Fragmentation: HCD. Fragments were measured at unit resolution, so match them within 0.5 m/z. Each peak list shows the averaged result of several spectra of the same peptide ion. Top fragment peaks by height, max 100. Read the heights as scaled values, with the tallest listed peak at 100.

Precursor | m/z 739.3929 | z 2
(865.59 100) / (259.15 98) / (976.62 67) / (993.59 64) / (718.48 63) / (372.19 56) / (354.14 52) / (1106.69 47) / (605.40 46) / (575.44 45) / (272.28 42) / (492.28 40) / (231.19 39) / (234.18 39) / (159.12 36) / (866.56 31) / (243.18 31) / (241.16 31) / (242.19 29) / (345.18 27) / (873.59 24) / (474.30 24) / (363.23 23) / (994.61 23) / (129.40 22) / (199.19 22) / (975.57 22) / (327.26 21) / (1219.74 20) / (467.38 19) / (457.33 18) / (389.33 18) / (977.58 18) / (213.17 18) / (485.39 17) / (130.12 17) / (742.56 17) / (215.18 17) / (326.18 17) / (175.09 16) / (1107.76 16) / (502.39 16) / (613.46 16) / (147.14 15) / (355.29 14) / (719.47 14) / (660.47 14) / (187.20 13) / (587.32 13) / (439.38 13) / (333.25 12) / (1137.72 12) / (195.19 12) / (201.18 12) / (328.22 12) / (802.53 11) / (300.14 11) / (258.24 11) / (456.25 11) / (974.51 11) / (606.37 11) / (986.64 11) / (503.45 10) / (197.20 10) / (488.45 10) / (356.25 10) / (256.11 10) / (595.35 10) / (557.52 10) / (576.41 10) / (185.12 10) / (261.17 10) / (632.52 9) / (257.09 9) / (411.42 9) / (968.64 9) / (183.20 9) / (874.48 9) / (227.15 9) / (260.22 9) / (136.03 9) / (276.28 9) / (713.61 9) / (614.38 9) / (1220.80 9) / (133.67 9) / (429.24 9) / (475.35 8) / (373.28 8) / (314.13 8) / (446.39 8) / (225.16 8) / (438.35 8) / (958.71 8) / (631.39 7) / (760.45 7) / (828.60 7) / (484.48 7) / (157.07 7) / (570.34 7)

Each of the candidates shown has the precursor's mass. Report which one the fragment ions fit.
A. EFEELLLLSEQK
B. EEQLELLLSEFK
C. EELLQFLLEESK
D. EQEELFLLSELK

Which one? C, EELLQFLLEESK.

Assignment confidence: 99%
Fragment matches: y1-17 130.12; y1 147.14; a2 231.19; y2 234.18; b2-18 241.16; b2 259.15; b3-18 354.14; b3-18 M+1 355.29; y3 363.23; b3 372.19; b3 M+1 373.28; a4 457.33; b4-18 467.38; y4-18 474.30; y4-18 M+1 475.35; b4 485.39; y4 492.28; y5-18 587.32; b5-18 595.35; y5 605.40; y5 M+1 606.37; b5 613.46; y6 718.48; y6 M+1 719.47; b6 760.45; y7 865.59; y7 M+1 866.56; b7 873.59; b7 M+1 874.48; a8 958.71; b8-18 968.64; y8-18 975.57; b8 986.64; y8 993.59; y8 M+1 994.61; y9 1106.69; y9 M+1 1107.76; y10 1219.74; y10 M+1 1220.80